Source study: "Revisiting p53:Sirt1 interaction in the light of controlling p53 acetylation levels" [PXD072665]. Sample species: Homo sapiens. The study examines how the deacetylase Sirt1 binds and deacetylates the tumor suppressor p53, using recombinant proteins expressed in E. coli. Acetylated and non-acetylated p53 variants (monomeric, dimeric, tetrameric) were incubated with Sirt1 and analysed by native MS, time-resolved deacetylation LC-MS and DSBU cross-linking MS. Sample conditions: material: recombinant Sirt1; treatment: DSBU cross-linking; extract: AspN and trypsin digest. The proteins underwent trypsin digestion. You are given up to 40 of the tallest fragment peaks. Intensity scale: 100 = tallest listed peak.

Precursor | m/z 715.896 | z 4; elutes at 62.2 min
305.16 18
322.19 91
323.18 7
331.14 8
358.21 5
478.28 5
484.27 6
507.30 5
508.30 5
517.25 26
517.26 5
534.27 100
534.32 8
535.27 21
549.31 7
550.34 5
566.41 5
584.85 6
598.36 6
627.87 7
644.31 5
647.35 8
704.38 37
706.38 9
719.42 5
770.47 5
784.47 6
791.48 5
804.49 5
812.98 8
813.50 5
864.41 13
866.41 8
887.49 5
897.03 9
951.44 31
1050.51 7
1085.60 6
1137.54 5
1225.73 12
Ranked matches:
1. LLQEC[Carbamidomethyl]KKIIVLTGAGVSVSC[Carbamidomethyl]GIPDFR (0.99)
Modifications: carbamidomethylation on C5 and carbamidomethylation on C20; Chemical formula: C126H214N34O37S2; Calculated monoisotopic mass: 2859.5351 Da; Species: Homo sapiens; Residues the ladder does not order: L1-E4, K6-I8, I9-V10, L11-A14, P23-D24, F25-R26
Ion assignments:
305.16 18 y2-NH3
322.19 91 y2
323.18 7 unknown
331.14 8 C[Carbamidomethyl]GI internal
358.21 5 unknown
478.28 5 unknown
484.27 6 b4
507.30 5 b8²⁺
508.30 5 unknown
517.25 26 y4-NH3
517.26 5 unknown
534.27 100 y4
534.32 8 unknown
535.27 21 unknown
549.31 7 unknown
550.34 5 unknown
566.41 5 unknown
584.85 6 unknown
598.36 6 unknown
627.87 7 unknown
644.31 5 b5
647.35 8 y5
704.38 37 y6
706.38 9 unknown
719.42 5 unknown
770.47 5 unknown
784.47 6 b14²⁺
791.48 5 unknown
804.49 5 unknown
812.98 8 b15²⁺
813.50 5 unknown
864.41 13 y7
866.41 8 unknown
887.49 5 unknown
897.03 9 b17-H2O²⁺
951.44 31 y8
1050.51 7 y9
1085.60 6 unknown
1137.54 5 y10
1225.73 12 b10